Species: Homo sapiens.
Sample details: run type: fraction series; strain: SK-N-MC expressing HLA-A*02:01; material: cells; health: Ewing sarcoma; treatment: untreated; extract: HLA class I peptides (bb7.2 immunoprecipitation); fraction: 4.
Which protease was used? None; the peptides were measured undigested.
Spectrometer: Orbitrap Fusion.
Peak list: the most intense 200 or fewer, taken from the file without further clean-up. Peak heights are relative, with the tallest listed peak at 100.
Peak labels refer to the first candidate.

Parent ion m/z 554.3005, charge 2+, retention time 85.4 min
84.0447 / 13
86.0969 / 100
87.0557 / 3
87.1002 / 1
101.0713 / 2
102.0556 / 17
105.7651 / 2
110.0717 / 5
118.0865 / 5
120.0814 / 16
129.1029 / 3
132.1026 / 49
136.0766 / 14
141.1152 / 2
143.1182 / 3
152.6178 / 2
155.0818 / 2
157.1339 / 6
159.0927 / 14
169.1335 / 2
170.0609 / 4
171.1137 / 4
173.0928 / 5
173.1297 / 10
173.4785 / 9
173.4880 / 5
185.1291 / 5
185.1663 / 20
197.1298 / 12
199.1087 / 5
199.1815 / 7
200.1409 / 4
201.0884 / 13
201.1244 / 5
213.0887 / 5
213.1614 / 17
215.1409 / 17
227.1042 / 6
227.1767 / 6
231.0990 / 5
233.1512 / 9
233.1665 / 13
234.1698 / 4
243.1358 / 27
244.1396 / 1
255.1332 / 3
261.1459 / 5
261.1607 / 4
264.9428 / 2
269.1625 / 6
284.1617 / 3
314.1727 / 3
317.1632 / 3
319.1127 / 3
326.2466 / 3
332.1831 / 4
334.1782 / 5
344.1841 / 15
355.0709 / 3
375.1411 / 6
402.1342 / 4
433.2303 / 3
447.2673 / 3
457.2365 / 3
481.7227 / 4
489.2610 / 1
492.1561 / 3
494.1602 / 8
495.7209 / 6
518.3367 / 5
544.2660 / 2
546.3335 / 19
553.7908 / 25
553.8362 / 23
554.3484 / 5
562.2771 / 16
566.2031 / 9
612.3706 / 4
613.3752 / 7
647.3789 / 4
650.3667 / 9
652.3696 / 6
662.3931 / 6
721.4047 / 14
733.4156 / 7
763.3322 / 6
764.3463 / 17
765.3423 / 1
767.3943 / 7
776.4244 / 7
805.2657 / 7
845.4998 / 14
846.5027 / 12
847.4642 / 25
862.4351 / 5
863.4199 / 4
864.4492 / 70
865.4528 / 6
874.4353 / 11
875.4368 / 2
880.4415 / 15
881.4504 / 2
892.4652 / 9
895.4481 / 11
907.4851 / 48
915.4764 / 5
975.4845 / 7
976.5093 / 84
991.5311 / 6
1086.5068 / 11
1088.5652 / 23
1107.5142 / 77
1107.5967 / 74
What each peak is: 132.10 y1 +L, 261.15 y2 +E, 332.18 y3 +A, 562.28 y5 +TE, 895.45 y8 +LGY, 213.16 b2 +IV, 326.25 b3 +L, 546.33 b5 +GY, 647.38 b6 +T, 776.42 b7 +E, 847.46 b8 +A, 976.51 b9 +E, 243.14 y2-18, 314.17 y3-18, 544.27 y5-18, 764.35 y7-18, 185.17 a2, 518.34 a5, 1107.60 p, 334.18 LGY internal, 84.04 E-18 immonium, 86.10 L/I immonium, 102.06 E immonium, 136.08 Y immonium, 87.10 L/I immonium iso1, 244.14 y2-18 iso1
Interpretation: IVLGYTEAEL
Certainty: 99%
Close rivals: none
Calculated monoisotopic mass: 1106.5859 Da
Precursor mass error: +0.5 ppm
Neutral mass: 1106.586 Da